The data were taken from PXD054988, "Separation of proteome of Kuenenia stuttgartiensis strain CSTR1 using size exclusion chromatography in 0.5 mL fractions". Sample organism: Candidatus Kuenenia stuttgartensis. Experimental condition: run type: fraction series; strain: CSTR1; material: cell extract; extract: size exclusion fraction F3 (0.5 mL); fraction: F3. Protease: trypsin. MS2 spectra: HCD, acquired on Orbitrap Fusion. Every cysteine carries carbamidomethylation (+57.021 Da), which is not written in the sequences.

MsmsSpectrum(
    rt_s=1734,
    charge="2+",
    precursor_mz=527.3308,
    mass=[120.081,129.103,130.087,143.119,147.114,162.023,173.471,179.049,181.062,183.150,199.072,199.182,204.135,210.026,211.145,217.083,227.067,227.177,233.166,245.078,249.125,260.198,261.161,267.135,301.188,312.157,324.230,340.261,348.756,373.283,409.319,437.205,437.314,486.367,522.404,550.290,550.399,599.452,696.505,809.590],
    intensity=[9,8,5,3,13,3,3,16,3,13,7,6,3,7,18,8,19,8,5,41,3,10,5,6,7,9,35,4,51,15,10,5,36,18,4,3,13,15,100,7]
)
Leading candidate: EDIPLIIIK - 99%
Mods: none; Chemical formula: C50H88N10O14; Calculated mass: 1052.6481 Da; Mass error: -1.0 ppm; Explained intensity: 81%; Cleavages seen: 7 of 8; Precursor neutral mass: 1052.647 Da; Cleavage: one end was not made by the enzyme; Order taken from the database: E1-D2
Marked peaks: 147.114 is y1 +K; 260.198 is y2 +I; 373.283 is y3 +I; 486.367 is y4 +I; 599.452 is y5 +L; 696.505 is y6 +P; 348.756 is y6++; 809.590 is y7 +I; 245.078 is b2 +ED; 129.103 is y1-H2O; 130.087 is y1-NH3; 227.067 is b2-H2O; 437.205 is b4-H2O; 550.290 is b5-H2O; 217.083 is a2; 183.150 is int. IP-CO; 199.182 is int. LI-CO; 211.145 is int. IP; 227.177 is int. LI; 324.230 is int. IPL; 340.261 is int. LII; 437.314 is int. IPLI; 550.399 is int. PLIII